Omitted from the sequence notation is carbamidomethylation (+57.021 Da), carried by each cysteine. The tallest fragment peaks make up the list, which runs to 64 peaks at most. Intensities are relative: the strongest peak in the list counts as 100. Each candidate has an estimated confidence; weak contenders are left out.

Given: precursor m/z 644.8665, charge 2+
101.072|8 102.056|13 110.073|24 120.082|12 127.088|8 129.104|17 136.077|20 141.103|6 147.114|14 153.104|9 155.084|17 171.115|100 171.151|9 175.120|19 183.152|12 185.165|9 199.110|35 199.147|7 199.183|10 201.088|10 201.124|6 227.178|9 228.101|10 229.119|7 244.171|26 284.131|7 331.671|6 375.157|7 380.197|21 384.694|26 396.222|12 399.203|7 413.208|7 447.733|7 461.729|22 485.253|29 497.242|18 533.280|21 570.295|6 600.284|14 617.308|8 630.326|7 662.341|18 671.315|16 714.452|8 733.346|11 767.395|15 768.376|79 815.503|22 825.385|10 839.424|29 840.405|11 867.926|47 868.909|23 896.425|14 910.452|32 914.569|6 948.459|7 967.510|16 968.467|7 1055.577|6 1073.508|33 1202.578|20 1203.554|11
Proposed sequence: SSAEVTIQNVIK
Confidence: 0.75
Neutral mass: 1287.718 Da
Peak annotations:
y7: 815.503
y1-H2O: 129.104
y1: 147.114
Imm-E: 102.056
b3-H2O: 228.101
Imm-Q: 101.072
y6: 714.452
b4: 375.157
y8: 914.569

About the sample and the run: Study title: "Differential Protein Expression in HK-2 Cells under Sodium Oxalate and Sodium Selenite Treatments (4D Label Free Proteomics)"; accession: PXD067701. Sampled organism(s): Homo sapiens. Sample details: strain: HK-2; material: cells. The enzyme used for digestion was trypsin. Measured on Q Exactive (HCD).